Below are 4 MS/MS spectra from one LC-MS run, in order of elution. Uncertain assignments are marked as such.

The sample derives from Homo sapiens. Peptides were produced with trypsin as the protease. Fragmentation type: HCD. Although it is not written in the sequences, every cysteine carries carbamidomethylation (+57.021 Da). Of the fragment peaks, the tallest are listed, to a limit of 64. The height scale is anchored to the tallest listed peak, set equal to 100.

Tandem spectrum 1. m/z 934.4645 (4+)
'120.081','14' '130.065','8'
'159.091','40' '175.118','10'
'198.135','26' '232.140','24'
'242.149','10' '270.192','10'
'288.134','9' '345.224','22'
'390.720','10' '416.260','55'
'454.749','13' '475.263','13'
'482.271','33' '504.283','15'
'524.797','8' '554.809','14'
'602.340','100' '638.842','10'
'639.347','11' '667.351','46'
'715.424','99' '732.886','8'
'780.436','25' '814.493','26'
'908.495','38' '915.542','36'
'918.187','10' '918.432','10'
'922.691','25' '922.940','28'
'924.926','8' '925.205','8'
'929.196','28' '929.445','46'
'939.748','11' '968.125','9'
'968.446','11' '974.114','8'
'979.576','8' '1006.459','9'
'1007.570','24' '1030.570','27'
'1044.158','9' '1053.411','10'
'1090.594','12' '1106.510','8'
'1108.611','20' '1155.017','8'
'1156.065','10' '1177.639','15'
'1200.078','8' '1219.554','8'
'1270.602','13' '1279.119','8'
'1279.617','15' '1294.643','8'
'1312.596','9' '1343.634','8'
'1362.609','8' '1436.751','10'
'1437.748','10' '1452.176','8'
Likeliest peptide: RLPDGQLQVTWEDSTTGK[Acetyl]EDTGTFDTVLWAIGR (prob. 99%)
Peak annotations: 175.118 [y1+], 232.140 [y2+], 345.224 [y3+], 416.260 [y4+], 602.340 [y5+], 715.424 [y6+], 814.493 [y7+], 915.542 [y8+], 1030.570 [y9+], 1177.639 [y10+], 1436.751 [y13+], 270.192 [b2+], 482.271 [b4+], 667.351 [b6+], 780.436 [b7+], 390.720 [b7++], 908.495 [b8+], 454.749 [b8++], 1007.570 [b9+], 504.283 [b9++], 1108.611 [b10+], 554.809 [b10++], 1090.594 [b10-H2O+], 638.842 [b11-H2O++], 1270.602 [b23-H2O++], 1452.176 [b26-H2O++], 242.149 [internal-QL], 288.134 [internal-TW], 120.081 [immonium F], 159.091 [immonium W], 639.347 [b11-H2O++ M+1], 1437.748 [y13+ M+1]

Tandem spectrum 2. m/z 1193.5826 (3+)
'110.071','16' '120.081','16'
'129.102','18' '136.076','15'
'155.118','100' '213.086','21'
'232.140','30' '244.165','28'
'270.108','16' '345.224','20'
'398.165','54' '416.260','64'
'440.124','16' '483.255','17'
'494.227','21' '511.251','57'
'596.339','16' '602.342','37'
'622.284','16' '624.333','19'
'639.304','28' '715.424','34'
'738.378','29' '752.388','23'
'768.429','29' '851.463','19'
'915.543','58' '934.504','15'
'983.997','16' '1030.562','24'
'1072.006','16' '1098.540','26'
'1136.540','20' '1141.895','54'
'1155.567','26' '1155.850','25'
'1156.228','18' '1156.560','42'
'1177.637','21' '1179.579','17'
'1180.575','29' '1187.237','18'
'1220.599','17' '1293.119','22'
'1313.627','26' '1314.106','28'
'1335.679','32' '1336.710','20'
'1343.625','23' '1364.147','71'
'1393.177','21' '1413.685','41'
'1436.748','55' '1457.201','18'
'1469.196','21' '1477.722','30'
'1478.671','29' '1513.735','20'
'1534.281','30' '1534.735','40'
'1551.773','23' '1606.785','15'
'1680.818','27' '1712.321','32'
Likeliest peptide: LPDGQLQVTWEDSTTGK[Acetyl]EDTGTFDTVLWAIGR (prob. 70%); else [Acetyl]-LPDGQLQVTWEDSTTGKEDTGTFDTVLWAIGR (prob. 25%)
Peak annotations for the leading candidate: 232.140 [y2+], 345.224 [y3+], 416.260 [y4+], 602.342 [y5+], 715.424 [y6+], 915.543 [y8+], 1030.562 [y9+], 1177.637 [y10+], 1335.679 [y12+], 1436.748 [y13+], 1551.773 [y14+], 1680.818 [y15+], 1156.560 [y21++], 1314.106 [y23++], 1534.735 [y27++], 511.251 [b5+], 624.333 [b6+], 752.388 [b7+], 851.463 [b8+], 1072.006 [b19++], 1469.196 [y26-H2O++], 494.227 [b5-NH3+], 934.504 [b9-H2O+], 483.255 [a5+], 596.339 [a6+], 213.086 [internal-PD], 270.108 [internal-PDG], 398.165 [internal-PDGQ], 639.304 [internal-PDGQLQ], 120.081 [immonium F]

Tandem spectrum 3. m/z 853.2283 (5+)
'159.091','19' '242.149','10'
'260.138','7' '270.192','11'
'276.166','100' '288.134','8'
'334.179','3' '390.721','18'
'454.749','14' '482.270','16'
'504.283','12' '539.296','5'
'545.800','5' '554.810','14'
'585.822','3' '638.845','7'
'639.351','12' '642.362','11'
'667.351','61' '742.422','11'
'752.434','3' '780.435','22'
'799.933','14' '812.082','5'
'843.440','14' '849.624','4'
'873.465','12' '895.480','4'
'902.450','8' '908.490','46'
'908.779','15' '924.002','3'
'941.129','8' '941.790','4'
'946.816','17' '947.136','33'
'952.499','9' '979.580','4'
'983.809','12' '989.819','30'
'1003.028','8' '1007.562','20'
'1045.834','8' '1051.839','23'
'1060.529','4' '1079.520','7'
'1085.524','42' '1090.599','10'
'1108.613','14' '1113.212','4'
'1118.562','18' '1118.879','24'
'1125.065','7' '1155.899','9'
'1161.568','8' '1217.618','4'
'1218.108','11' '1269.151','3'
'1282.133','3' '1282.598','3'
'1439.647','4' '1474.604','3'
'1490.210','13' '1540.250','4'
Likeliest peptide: RLPDGQLQVTWEDSTTGKEDTGTFDTVLWAIGRVPDTR selected as M+1 (prob. 90%)
Peak annotations: 276.166 [y2+], 585.822 [y10++], 642.362 [y11++], 742.422 [y13++], 799.933 [y14++], 873.465 [y15++], 924.002 [y16++], 952.499 [y17++], 1003.028 [y18++], 1060.529 [y19++], 1125.065 [y20++], 1217.618 [y22++], 812.082 [y22+++], 989.819 [y27+++], 1051.839 [y28+++], 1085.524 [y29+++], 270.192 [b2+], 482.270 [b4+], 539.296 [b5+], 667.351 [b6+], 334.179 [b6++], 780.435 [b7+], 390.721 [b7++], 908.490 [b8+], 454.749 [b8++], 1007.562 [b9+], 504.283 [b9++], 1108.613 [b10+], 554.810 [b10++], 1090.599 [b10-H2O+], 545.800 [b10-H2O++], 638.845 [b11-H2O++], 849.624 [parent-NH3^5], 242.149 [internal-QL], 260.138 [internal-TW-CO], 288.134 [internal-TW], 159.091 [immonium W], 639.351 [b11-H2O++ M+1]

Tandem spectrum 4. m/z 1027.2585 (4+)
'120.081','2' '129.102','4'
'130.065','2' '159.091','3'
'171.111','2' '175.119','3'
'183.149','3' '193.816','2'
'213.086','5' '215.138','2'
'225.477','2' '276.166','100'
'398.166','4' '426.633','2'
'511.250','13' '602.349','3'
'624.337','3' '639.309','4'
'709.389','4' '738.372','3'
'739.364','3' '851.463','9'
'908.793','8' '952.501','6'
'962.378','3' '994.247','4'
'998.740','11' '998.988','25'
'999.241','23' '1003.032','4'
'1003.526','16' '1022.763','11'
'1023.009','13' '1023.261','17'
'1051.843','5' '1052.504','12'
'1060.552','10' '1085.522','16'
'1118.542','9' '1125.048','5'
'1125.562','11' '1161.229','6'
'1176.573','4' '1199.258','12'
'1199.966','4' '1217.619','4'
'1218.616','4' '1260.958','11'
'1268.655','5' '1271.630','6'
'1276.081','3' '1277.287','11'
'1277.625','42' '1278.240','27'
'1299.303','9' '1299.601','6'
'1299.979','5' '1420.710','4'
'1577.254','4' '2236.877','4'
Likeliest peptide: LPDGQLQVTWEDSTTGKEDTGTFDTVLWAIGRVPDTR selected as M+1 (prob. 90%)
Peak annotations: 175.119 [y1+], 276.166 [y2+], 1003.032 [y18++], 1060.552 [y19++], 1125.048 [y20++], 1217.619 [y22++], 1577.254 [y28++], 1051.843 [y28+++], 1085.522 [y29+++], 1118.542 [y30+++], 1161.229 [y31+++], 998.740 [y36++++], 511.250 [b5+], 624.337 [b6+], 851.463 [b8+], 952.501 [b9+], 1277.287 [b35+++], 183.149 [a2+], 1022.763 [parent-NH3++++], 171.111 [internal-IG], 213.086 [internal-PD], 398.166 [internal-PDGQ], 639.309 [internal-PDGQLQ], 120.081 [immonium F], 159.091 [immonium W], 998.988 [y36++++ M+1], 999.241 [y36++++ M+2], 1003.526 [y18++ M+1], 1023.009 [parent-NH3++++ M+1], 1023.261 [parent-NH3++++ M+2], 1277.625 [b35+++ M+1]